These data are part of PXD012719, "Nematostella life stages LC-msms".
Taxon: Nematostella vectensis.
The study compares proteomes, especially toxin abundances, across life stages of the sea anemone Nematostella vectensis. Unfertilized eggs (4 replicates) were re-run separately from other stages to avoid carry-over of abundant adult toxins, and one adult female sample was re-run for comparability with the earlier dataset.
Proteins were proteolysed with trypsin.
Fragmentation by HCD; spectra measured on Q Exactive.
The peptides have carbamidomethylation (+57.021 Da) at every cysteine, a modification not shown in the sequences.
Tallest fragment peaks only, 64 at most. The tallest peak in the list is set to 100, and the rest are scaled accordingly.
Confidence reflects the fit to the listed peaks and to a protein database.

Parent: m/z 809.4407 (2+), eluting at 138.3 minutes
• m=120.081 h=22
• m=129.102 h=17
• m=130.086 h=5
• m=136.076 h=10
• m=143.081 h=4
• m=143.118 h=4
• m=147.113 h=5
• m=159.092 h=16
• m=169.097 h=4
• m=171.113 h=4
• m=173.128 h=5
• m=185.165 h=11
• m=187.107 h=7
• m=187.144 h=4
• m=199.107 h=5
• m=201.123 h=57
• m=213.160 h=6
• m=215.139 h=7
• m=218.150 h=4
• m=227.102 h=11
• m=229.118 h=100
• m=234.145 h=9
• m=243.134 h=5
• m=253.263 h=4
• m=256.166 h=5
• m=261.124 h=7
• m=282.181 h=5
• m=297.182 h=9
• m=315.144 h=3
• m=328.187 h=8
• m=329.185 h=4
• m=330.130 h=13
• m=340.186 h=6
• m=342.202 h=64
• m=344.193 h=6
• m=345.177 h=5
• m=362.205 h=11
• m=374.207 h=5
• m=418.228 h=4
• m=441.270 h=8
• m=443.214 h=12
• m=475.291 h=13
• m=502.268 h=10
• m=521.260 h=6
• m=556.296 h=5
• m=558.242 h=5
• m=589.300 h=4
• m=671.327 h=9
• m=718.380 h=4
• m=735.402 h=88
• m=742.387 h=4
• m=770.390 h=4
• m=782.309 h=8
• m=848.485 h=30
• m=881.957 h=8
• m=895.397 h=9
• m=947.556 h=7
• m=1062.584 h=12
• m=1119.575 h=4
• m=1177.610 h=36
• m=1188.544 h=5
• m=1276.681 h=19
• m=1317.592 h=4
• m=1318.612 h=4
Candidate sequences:
1) DLLVDDVLPYLQSK - near certain, 99%
Modifications: none
Error: +0.4 ppm
Backbone bonds with an ion: 11 of 13
Protein's organism: Nematostella vectensis
Order not fixed by the main ion series: D1-L2, P9-Y10
Peak labels:
• m=120.081 h=22 ?
• m=129.102 h=17 y1-H2O
• m=130.086 h=5 y1-NH3
• m=136.076 h=10 immonium Y
• m=143.081 h=4 ?
• m=143.118 h=4 ?
• m=147.113 h=5 y1
• m=159.092 h=16 ?
• m=169.097 h=4 ?
• m=171.113 h=4 ?
• m=173.128 h=5 ?
• m=185.165 h=11 internal LV-CO
• m=187.107 h=7 ?
• m=187.144 h=4 ?
• m=199.107 h=5 ?
• m=201.123 h=57 a2
• m=213.160 h=6 internal LV
• m=215.139 h=7 ?
• m=218.150 h=4 ?
• m=227.102 h=11 ?
• m=229.118 h=100 b2
• m=234.145 h=9 y2
• m=243.134 h=5 ?
• m=253.263 h=4 ?
• m=256.166 h=5 ?
• m=261.124 h=7 internal PY
• m=282.181 h=5 ?
• m=297.182 h=9 ?
• m=315.144 h=3 ?
• m=328.187 h=8 internal LVD
• m=329.185 h=4 ?
• m=330.130 h=13 internal VDD
• m=340.186 h=6 ?
• m=342.202 h=64 b3
• m=344.193 h=6 y3-H2O
• m=345.177 h=5 y3-NH3
• m=362.205 h=11 y3
• m=374.207 h=5 internal LPY
• m=418.228 h=4 ?
• m=441.270 h=8 b4
• m=443.214 h=12 internal LVDD
• m=475.291 h=13 y4
• m=502.268 h=10 internal PYLQ
• m=521.260 h=6 ?
• m=556.296 h=5 b5
• m=558.242 h=5 ?
• m=589.300 h=4 y10^2
• m=671.327 h=9 b6
• m=718.380 h=4 y6-NH3
• m=735.402 h=88 y6
• m=742.387 h=4 ?
• m=770.390 h=4 b7
• m=782.309 h=8 ?
• m=848.485 h=30 y7
• m=881.957 h=8 ?
• m=895.397 h=9 ?
• m=947.556 h=7 y8
• m=1062.584 h=12 y9
• m=1119.575 h=4 ?
• m=1177.610 h=36 y10
• m=1188.544 h=5 ?
• m=1276.681 h=19 y11
• m=1317.592 h=4 ?
• m=1318.612 h=4 ?